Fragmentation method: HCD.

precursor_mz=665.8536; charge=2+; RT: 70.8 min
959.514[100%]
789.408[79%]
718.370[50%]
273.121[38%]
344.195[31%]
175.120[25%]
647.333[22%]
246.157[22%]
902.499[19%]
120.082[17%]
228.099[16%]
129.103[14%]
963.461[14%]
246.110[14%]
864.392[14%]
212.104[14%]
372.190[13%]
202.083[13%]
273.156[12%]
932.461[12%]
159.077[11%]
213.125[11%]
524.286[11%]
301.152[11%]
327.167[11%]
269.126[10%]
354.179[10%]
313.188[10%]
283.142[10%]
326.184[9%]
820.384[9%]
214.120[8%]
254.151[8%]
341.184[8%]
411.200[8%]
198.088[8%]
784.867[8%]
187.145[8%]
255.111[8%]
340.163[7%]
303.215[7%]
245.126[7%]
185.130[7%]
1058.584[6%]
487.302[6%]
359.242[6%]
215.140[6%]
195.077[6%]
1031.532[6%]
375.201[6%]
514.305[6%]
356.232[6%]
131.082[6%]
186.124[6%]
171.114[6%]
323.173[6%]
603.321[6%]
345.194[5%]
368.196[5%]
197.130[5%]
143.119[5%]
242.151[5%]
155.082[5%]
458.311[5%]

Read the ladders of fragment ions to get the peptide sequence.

The precursor's neutral mass is 1329.693 Da, given m/z 665.8536 and charge 2+.

The y ladder begins at 19.018 (water plus a proton) and is read from the C-terminus:
y1 175.120: +156.102 = R
y2 246.157: +71.037 = A
y3 359.242: +113.085 = L/I
y4 487.302: +128.060 = Q
y5 647.333: +160.031 = C(+57.02)
y6 718.370: +71.037 = A
y7 789.408: +71.038 = A
y8 902.499: +113.091 = L/I
y9 959.514: +57.015 = G
y10 1058.584: +99.070 = V
Subtracting the last y ion from MH+: 272.12 = an open gap

We read the b series from the N-terminus, starting from a proton (1.007):
b2 159.077: +158.070 = a gap that may be A + S, or G + T (this step gives no order)
b? 273.121: +114.044 = possibly N, or G + G
b? 372.190: +99.069 = V

That gives {158.070}{114.044}VGLAAC[Carbamidomethyl]QLAR; these steps do not settle the rest. L is written for L/I.

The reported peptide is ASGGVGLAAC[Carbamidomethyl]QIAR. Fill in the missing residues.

- AS: calculated 158.069, observed 158.070
- GG: calculated 114.043, observed 114.044
The whole peptide comes to 1329.682 Da, against 1329.693 measured.

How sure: confident, 99%
Peak identities:
- 131.082: a2
- 143.119: int GL-CO
- 159.077: b2
- 171.114: int GL
- 175.120: y1
- 185.130: int LA
- 198.088: b3-H2O
- 202.083: int SGG
- 214.120: int GGV
- 242.151: int QI
- 245.126: a4
- 246.157: y2
- 255.111: b4-H2O
- 273.121: b4
- 301.152: int SGGV
- 313.188: int QIA
- 344.195: a5
- 354.179: b5-H2O
- 359.242: y3
- 372.190: b5
- 411.200: b6-H2O
- 487.302: y4
- 524.286: b7-H2O
- 647.333: y5
- 718.370: y6
- 789.408: y7
- 902.499: y8
- 959.514: y9
- 1058.584: y10